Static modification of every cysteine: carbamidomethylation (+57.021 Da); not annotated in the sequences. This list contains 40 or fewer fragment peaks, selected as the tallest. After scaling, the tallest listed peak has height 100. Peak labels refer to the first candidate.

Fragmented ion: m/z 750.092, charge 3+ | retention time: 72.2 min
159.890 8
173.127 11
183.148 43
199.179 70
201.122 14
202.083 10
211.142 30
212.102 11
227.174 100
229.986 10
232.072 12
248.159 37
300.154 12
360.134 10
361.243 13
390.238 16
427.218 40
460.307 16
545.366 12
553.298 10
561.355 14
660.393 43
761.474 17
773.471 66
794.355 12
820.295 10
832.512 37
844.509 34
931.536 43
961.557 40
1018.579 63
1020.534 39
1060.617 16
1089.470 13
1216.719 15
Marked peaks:
m/z 248.159: y2
m/z 361.243: y3
m/z 545.366: y5
m/z 660.393: y6
m/z 773.471: y7
m/z 844.509: y8
m/z 931.536: y9
m/z 1018.579: y10
m/z 227.174: b2
m/z 390.238: b3
m/z 1020.534: b9
m/z 199.179: a2
m/z 173.127: internal LS-CO
m/z 183.148: internal PL-CO
m/z 201.122: internal LS
m/z 211.142: internal PL
m/z 300.154: internal ALD
m/z 427.218: internal PLTD
Peptide: ILYPLTDFGPLSSALDALLTK - 90%
Mods: none
Monoisotopic mass: 2247.2402 Da
Protein match: Strictosidine synthase subfamily protein (TGGT1_289580, S7UPV6)
Residues: 360-380
Protein's organism: Toxoplasma gondii
Observed mass: 2247.254 Da

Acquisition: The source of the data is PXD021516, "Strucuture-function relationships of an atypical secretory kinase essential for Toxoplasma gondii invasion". The material is from Toxoplasma gondii GT1. Proteins were proteolysed with trypsin. These spectra were measured on Q Exactive Plus.